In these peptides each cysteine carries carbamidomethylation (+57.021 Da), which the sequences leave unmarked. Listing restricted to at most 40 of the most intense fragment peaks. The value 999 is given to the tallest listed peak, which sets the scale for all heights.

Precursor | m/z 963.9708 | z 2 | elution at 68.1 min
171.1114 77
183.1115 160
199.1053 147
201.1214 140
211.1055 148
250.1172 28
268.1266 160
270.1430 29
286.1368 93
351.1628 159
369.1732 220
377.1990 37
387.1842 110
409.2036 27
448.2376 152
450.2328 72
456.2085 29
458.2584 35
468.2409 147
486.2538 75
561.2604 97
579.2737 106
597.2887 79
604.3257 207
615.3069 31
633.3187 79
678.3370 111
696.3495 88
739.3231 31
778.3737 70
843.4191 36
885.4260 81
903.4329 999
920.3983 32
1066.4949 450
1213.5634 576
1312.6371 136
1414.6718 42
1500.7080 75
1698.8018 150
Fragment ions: y3+ +TEK (377.1990); y4+ +A (448.2376); y6+ +GV (604.3257); y9+ +PSD (903.4329); y10+ +Y (1066.4949); y11+ +F (1213.5634); y12+ +V (1312.6371); y14+ +ST (1500.7080); y16+ +PT (1698.8018); y9-H2O+ (885.4260); b2-H2O+ (211.1055); b4-H2O+ (409.2036); b6-H2O+ (597.2887); b7-H2O+ (696.3495); b8-H2O+ (843.4191); a2+ (201.1214); internal VA (171.1114); internal PT (199.1053); internal PTS-H2O (268.1266); internal PTS (286.1368); internal PTST (387.1842); internal PSDGV (456.2085); internal PTSTV (486.2538); internal PTSTVF (633.3187)
ID: (+42.01)-SVPTSTVFYPSDGVATEK
How sure: 99%
PTMs: acetylation on the N-terminus
Formula: C86H131N19O31
Calculated monoisotopic mass: 1925.9258 Da
Intensity explained: 75%
Residues the ladder does not order: S1-V2, P3-T4, S5-T6, P10-D12, G13-V14, T16-K18

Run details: Species sampled: Homo sapiens. Conditions of this sample: material: monocyte culture supernatant (secretome); method: SDS-PAGE in-gel digest, nanoLC-MS/MS Q Exactive HCD, label-free. Proteins were cut into peptides with trypsin. Precursor fragmentation: HCD.